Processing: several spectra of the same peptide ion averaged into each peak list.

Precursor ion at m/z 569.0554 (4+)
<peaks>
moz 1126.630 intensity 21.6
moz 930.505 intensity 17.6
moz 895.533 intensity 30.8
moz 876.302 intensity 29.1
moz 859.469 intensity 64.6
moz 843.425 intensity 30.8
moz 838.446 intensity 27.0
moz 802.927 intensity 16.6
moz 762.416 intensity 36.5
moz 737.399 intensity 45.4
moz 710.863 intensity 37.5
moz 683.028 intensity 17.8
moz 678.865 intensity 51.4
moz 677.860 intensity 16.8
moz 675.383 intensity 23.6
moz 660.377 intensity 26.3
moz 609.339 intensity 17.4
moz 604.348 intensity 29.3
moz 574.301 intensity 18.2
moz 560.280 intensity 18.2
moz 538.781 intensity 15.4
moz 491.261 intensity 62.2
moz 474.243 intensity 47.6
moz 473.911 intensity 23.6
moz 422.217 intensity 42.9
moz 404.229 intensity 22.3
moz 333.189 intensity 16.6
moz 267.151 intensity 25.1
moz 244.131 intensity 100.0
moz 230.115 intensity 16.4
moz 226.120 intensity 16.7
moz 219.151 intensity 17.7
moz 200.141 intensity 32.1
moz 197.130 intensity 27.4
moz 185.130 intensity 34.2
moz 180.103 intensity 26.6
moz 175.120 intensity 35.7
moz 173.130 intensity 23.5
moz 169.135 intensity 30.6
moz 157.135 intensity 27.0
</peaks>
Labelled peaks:
internal-AL-CO	157.135
internal-PV-CO	169.135
a2	173.130
y1	175.120
internal-AL	185.130
internal-PV	197.130
internal-QP	226.120
internal-AGT	230.115
y3	333.189
y4	404.229
y5	491.261
b11++	538.781
b12++	574.301
y6	604.348
b6	609.339
y7	675.383
b7	737.399
y8	762.416
y9	859.469
y10	930.505
y12	1126.630
Peptide: ISHASLQPGGQAPVAPSALSAGTR
ID confidence: 99%
Lower-ranked matches: n/a
Calculated mass: 2272.1924 Da

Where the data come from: Organism: Escherichia coli. Spectra were acquired by HCD fragmentation.